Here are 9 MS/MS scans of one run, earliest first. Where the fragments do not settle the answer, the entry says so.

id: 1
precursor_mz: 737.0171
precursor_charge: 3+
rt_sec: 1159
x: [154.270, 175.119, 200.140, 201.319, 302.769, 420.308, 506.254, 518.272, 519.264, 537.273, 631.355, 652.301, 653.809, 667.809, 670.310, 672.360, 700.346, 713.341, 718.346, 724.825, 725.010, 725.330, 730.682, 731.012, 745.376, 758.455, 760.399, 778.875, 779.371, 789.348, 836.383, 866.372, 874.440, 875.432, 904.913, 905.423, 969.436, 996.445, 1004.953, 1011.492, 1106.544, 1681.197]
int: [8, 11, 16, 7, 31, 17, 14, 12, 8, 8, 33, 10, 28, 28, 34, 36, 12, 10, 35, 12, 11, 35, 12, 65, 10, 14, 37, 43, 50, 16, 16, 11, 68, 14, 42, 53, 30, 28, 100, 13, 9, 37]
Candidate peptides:
* AKAEHDRQTC(cam)HNELNQTR picked at isotope +1 [confident, 99%]
Modified residues: carbamidomethylation on C10
Peak annotations:
mz,ion
1004.953,y16++
874.440,y7
731.012,precursor-NH3+++
905.423,y14++ isotope
779.371,y12++ isotope
778.875,y12++
904.913,y14++
760.399,y6
725.330,b12++ isotope
670.310,y16+++
631.355,y5
969.436,y15++
667.809,b11++
996.445,y16-NH3++
836.383,y13++
200.140,b2
789.348,b13++
506.254,y8++
1011.492,y8
730.682,precursor-H2O+++
518.272,y4
724.825,b12++
175.119,y1
652.301,b6
519.264,b9++
537.273,b5

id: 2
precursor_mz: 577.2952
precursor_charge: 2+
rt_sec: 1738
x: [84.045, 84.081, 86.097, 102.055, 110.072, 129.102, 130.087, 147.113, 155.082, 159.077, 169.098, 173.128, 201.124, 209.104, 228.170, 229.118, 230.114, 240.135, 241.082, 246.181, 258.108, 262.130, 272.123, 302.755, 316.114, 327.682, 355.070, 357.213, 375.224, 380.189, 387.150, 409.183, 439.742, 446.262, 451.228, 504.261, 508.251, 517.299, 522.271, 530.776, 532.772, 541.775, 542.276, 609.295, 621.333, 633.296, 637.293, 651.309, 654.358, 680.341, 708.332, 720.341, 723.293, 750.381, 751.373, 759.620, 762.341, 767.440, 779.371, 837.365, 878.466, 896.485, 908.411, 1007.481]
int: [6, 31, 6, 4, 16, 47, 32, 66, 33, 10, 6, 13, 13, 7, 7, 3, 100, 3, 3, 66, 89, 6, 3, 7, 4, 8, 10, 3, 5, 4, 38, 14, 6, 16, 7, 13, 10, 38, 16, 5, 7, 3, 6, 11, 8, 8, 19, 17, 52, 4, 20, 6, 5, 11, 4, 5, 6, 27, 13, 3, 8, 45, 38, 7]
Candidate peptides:
* AE(cam)ELHAAEVK [tentative, 60%]
* (cam)-AEELHAAEVK [doubtful, 15%]
The fragments leave the site open.
Peak annotations, taking the likeliest candidate:
mz,ion
230.114,a2
258.108,b2
246.181,y2
147.113,y1
654.358,y6
129.102,y1-H2O
896.485,y8
908.411,b8
387.150,b3
517.299,y5
130.087,y1-NH3
84.081,immonium K-NH3
767.440,y7
708.332,b6
637.293,b5
446.262,y4
110.072,immonium H
409.183,HAAE internal
201.124,EV-CO internal
779.371,b7
609.295,a5
878.466,y8-H2O
327.682,y6++
1007.481,b9
532.772,y9-H2O++
209.104,HA internal
451.228,ELHA internal
228.170,y2-H2O
86.097,immonium L/I
84.045,immonium E-H2O
439.742,y8-H2O++
375.224,y3
102.055,immonium E
751.373,a7
316.114,E(cam)E internal
680.341,a6
541.775,y9++
357.213,y3-H2O
272.123,AAE internal
229.118,EV internal

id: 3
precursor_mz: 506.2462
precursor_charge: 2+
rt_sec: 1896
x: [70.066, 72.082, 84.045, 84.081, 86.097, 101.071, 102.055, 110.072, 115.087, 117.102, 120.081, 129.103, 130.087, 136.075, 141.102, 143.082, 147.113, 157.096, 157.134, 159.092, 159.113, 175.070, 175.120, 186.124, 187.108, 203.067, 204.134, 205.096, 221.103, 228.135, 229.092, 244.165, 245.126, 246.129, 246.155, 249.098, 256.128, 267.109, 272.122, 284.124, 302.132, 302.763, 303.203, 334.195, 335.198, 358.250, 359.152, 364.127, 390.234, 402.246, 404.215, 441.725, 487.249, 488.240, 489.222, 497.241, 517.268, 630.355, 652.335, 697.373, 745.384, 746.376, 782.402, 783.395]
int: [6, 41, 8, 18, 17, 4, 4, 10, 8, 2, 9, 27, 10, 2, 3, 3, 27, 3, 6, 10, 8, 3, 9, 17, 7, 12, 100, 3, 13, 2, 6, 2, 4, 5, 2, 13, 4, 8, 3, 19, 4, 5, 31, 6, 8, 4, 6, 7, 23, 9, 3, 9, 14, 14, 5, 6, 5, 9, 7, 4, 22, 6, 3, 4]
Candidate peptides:
* EHDLDNLR [confident, 99%]
Modified residues: none
Peak annotations:
mz,ion
745.384,y6
86.097,immonium L/I
249.098,b2-H2O
110.072,immonium H
175.120,y1
630.355,y5
402.246,y3
441.725,y7++
84.045,immonium E-H2O
267.109,b2
364.127,b3-H2O
497.241,precursor-H2O++
517.268,y4
102.055,a1

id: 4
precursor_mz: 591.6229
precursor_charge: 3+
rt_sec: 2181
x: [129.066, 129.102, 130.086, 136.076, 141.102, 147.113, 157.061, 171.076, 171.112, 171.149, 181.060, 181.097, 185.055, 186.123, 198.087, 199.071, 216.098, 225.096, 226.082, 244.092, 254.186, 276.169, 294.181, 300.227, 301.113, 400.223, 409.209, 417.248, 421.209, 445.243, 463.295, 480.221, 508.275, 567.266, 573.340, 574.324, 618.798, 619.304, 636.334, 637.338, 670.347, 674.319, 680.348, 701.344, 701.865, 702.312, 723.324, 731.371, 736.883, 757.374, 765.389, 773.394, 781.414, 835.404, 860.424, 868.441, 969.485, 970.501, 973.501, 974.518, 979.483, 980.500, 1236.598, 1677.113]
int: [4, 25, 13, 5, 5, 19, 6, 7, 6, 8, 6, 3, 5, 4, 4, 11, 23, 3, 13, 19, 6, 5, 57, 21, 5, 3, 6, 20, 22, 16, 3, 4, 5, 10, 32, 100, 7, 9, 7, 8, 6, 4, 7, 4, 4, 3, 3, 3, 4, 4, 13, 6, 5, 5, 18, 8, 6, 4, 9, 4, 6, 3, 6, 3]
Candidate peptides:
* NEGAENK(cam)ISHQVDFK [leaning, 65%]
* NEGAE(cam)NKISHQVDFK [doubtful, 10%]
The fragments leave the site open.
Peak annotations, taking the likeliest candidate:
mz,ion
294.181,y2
129.102,y1-H2O
216.098,a2
244.092,b2
147.113,y1
860.424,y7
765.389,y13++
130.086,y1-NH3
226.082,b2-H2O
973.501,y8
619.304,y5-NH3
636.334,y5
409.209,y3
773.394,y6
508.275,y4
276.169,y2-H2O
301.113,b3
736.883,y12++
674.319,b12-NH3++
480.221,HQVD internal

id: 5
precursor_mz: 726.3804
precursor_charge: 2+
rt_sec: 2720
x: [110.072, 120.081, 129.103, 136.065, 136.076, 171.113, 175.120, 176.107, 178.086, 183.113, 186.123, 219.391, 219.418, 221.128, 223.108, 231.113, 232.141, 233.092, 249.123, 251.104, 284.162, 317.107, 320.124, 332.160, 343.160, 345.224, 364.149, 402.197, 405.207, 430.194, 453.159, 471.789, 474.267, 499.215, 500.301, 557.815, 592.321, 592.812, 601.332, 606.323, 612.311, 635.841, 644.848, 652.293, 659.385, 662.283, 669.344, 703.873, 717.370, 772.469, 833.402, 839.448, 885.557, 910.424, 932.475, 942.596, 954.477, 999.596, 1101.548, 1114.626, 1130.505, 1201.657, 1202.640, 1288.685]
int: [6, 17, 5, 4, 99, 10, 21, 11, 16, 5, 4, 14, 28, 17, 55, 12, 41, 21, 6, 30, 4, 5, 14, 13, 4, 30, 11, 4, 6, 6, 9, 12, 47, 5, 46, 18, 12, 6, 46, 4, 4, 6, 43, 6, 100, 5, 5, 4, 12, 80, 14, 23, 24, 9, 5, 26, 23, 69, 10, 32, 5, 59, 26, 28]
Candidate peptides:
* YSSDGGLIK(cam)EIGR [leaning, 75%]
Peak annotations:
mz,ion
659.385,y5
136.076,immonium Y
772.469,y6
999.596,y9
1201.657,y11
223.108,a2
474.267,y4
601.332,y11++
500.301,y9++
644.848,y12++
232.141,y2
1114.626,y10
345.224,y3
251.104,b2
1288.685,y12
885.557,y7
175.120,y1
233.092,b2-H2O
557.815,y10++
320.124,b3-H2O
471.789,y8++
592.321,y11-H2O++
717.370,precursor-H2O++
171.113,GL internal
453.159,b4
635.841,y12-H2O++
592.812,y11-NH3++
662.283,b7-H2O
317.107,SDGG internal
343.160,DGGL internal

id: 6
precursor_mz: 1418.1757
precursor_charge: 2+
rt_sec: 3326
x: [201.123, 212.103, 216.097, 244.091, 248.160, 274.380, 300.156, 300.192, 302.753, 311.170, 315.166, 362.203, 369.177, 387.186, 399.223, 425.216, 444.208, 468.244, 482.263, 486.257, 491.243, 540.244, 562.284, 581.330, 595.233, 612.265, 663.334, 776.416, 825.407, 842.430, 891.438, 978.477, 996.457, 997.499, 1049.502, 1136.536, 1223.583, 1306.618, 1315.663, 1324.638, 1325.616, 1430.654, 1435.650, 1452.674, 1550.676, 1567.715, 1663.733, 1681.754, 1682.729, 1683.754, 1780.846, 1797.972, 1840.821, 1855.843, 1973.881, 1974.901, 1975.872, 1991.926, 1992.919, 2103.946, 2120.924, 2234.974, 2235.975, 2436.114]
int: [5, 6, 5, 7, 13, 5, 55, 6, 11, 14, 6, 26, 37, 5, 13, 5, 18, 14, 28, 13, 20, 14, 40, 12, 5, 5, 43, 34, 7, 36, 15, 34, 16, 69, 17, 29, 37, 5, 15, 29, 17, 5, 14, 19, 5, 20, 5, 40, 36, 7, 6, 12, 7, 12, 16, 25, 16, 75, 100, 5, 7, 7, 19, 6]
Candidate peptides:
* ADLVSLNEPNVNDQTSSASDLTAENTK picked at isotope +2 [fairly confident, 95%]
Modified residues: none; Protein match: Uncharacterized protein, isoform E (Dmel\CG1674, Q9V4C1); Location: 217-243; Organism: Drosophila melanogaster
Peak annotations:
mz,ion
1992.919,y19 isotope
1991.926,y19
300.156,b3
663.334,y6
1681.754,y16
562.284,y5
1223.583,y12
842.430,b8
776.416,y7
978.477,y9
1136.536,y11
1324.638,y13
362.203,y3
1974.901,y19-NH3
1567.715,y15
491.243,y4
1452.674,y14
2235.975,y21 isotope
444.208,SLNE internal
1049.502,y10
996.457,y19++
1973.881,y19-H2O
891.438,y8
1435.650,y14-NH3
311.170,PNV internal
540.244,PNVND internal
468.244,b5-H2O
486.257,b5
399.223,b4
248.160,y2
581.330,b6-H2O
1855.843,b18
244.091,NE internal
2234.974,y21
825.407,b8-NH3
2120.924,y20
1780.846,y17
212.103,PN internal
300.192,LVS internal
315.166,SLN internal
1663.733,y16-H2O
425.216,PNVN internal
216.097,NT internal
2103.946,y20-NH3
201.123,SL internal
1550.676,y15-NH3
387.186,ASDL internal
1306.618,y13-H2O

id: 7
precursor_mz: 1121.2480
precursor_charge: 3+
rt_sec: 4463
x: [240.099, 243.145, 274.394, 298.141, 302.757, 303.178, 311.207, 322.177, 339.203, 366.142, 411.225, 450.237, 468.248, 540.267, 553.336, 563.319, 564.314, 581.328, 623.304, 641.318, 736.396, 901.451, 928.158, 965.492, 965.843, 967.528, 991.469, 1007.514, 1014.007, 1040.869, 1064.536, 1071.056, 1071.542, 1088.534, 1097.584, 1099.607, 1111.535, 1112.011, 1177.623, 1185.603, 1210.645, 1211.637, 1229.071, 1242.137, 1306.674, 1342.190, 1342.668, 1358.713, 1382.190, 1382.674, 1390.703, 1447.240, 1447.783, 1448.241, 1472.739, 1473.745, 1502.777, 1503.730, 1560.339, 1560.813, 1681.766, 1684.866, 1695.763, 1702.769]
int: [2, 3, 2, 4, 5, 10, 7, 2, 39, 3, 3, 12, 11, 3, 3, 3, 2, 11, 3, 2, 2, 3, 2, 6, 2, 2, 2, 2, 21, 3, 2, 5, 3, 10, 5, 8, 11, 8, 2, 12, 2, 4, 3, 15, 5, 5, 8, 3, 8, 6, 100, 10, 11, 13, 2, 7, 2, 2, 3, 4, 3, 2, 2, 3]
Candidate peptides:
* ELPQLPAELETIPEASEAVEDREGLVIEQR picked at isotope +1 [fairly confident, 90%]
Modified residues: none; Protein match: PDZ and LIM domain protein Zasp (Zasp52, A1ZA47); Location: 793-822; Organism: Drosophila melanogaster
Peak annotations:
mz,ion
1390.703,y25++
339.203,LPQ internal
1014.007,y18++
1242.137,y22++
450.237,b4-H2O
1185.603,y21++
468.248,b4
581.328,b5
303.178,y2
1447.240,y26++
1382.190,y25-NH3++
1099.607,y9
965.492,y17++
1306.674,y23++
1342.190,y24++
298.141,PAE internal
1560.813,b14
563.319,b5-H2O
540.267,PAELE internal
411.225,LPAE internal
553.336,a5
322.177,b3-H2O
1502.777,y27-NH3++
641.318,PAELET internal
564.314,b5-NH3

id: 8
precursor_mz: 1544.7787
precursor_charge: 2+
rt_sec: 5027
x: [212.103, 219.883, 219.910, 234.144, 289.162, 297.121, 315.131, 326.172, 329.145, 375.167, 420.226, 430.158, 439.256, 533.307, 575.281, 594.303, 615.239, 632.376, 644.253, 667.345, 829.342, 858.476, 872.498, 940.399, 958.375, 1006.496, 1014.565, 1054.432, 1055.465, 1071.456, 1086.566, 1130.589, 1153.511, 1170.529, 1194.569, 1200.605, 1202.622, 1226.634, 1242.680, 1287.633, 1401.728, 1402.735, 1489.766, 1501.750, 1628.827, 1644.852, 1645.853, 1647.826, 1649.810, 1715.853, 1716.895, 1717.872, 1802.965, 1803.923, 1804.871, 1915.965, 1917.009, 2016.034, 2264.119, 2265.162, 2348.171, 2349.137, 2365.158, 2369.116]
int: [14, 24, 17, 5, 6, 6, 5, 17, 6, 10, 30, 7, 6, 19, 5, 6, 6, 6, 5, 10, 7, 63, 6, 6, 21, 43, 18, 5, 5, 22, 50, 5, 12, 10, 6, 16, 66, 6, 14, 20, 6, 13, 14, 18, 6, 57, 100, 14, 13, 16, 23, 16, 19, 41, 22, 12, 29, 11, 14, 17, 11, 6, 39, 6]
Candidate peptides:
* DVNADEGQELVLSAPFISNPMPEVIWSK picked at isotope +3 [fairly confident, 90%]
* DVNADEGQELVLSAPFISN(deam)PMPEVIWSK picked at isotope +2 [doubtful, 10%]
Deamidation and a 13C precursor both add about 1 Da.
Modified residues: none; Protein match: Protein Obscurin (Obsc, A8DYP0); Location: 2527-2554; Organism: Drosophila melanogaster
Peak annotations, taking the likeliest candidate:
mz,ion
1645.853,y14 isotope
858.476,y7
1644.852,y14
1086.566,y9
420.226,y3
1071.456,b10
958.375,b9
1287.633,y11
533.307,y4
326.172,PEV internal
1200.605,y10
1153.511,b11-NH3
667.345,PMPEVI internal
1170.529,b11
829.342,b8
430.158,NADE internal
297.121,EGQ-H2O internal
329.145,b3
632.376,y5
439.256,PEVI internal
644.253,b6
315.131,EGQ internal
1054.432,b10-NH3
234.144,y2

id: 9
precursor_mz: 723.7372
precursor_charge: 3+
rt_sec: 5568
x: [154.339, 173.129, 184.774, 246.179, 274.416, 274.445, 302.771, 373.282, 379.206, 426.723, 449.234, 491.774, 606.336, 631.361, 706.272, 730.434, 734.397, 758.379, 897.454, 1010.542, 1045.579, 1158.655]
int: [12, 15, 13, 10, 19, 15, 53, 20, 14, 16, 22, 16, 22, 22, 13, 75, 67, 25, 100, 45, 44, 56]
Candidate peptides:
* IQHAGVQYILDTVVEELLK picked at isotope +1 [confident, 99%]
Modified residues: none
Peak annotations:
mz,ion
897.454,b8
730.434,y6
734.397,b7
1158.655,y10
1010.542,b9
1045.579,y9
631.361,y5
449.234,b8++
606.336,b6
373.282,y3
379.206,b3

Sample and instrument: Organism of origin: Drosophila melanogaster. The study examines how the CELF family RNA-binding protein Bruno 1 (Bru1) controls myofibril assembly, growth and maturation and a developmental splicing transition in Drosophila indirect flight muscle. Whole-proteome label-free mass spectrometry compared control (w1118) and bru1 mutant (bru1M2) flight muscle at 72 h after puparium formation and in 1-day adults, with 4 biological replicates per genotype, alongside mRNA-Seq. Sample conditions: material: flight muscle. Proteolysis was carried out with trypsin. Spectra were acquired by HCD fragmentation; the instrument was Q Exactive HF.